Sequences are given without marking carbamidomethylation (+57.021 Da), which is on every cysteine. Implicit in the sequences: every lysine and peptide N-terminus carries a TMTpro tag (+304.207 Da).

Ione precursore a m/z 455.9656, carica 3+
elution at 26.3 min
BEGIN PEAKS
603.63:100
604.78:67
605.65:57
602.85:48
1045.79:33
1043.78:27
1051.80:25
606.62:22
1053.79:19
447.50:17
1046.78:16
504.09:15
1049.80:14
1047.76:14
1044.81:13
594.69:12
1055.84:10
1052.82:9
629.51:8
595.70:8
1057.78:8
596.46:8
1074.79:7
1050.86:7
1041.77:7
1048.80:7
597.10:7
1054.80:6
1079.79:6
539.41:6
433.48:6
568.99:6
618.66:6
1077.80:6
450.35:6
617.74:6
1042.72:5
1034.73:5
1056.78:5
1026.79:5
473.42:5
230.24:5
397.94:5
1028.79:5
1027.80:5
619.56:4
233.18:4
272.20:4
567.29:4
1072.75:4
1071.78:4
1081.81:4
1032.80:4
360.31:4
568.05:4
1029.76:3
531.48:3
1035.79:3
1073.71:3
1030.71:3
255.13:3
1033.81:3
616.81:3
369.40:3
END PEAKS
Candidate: KGVLANR [fairly confident, 90%]
Theoretical neutral mass: 1364.8749 Da; Error: +0.0 ppm; Explained intensity: 8%; Cleavages seen: 4 of 6; Source protein: Dehydrogenase/reductase SDR family member 2, mitochondrial (DHRS2, Q13268); Organism: Homo sapiens; Observed mass: 1364.875 Da; Residues whose order the peaks leave open: G2-V3, N6-R7
Assigned peaks:
360.31,y3
473.42,y4
629.51,y6
447.50,b3++
504.09,b4++
1077.80,b5
539.41,b5++

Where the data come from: The sample is from Homo sapiens. Proteins were digested with trypsin. For these measurements the instrument was Orbitrap Eclipse and fragmentation was done by HCD. MS2 resolution: low (0.5 m/z tolerance).